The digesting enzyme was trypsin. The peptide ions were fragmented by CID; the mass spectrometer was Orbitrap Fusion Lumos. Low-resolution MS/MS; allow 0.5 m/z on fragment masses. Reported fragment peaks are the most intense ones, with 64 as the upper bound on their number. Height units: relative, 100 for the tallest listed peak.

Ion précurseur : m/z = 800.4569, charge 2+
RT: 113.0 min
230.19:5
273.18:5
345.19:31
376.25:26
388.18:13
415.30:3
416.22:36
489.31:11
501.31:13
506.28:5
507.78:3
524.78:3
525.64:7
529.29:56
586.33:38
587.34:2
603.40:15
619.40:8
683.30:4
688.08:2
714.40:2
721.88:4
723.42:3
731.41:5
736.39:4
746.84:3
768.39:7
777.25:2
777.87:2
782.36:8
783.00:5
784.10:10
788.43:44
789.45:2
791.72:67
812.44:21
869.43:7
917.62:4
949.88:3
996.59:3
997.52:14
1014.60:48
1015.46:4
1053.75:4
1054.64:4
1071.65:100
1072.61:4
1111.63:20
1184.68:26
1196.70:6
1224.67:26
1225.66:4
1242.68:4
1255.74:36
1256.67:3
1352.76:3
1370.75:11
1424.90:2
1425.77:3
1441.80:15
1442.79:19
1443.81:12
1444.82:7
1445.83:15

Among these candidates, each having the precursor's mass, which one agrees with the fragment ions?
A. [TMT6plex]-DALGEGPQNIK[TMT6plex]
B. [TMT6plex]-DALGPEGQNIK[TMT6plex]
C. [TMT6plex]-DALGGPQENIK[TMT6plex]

Best fit: B

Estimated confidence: 99%
Fragment annotation: b1 345.19, y1 376.25, a2 388.18, b2 416.22, y2 489.31, a3 501.31, y7++ 507.78, b3 529.29, b4 586.33, b4 13C 587.34, y3 603.40, y10-H2O++ 619.40, b5 683.30, y4-NH3 714.40, y4 731.41, y5 788.43, y5 13C 789.45, parent-H2O++ 791.72, b6 812.44, b7 869.43, y6 917.62, y7-H2O 996.59, b8 997.52, y7 1014.60, y7 13C 1015.46, y8-NH3 1054.64, y8 1071.65, y8 13C 1072.61, b9 1111.63, y9 1184.68, a10 1196.70, b10 1224.67, b10 13C 1225.66, y10 1255.74, y10 13C 1256.67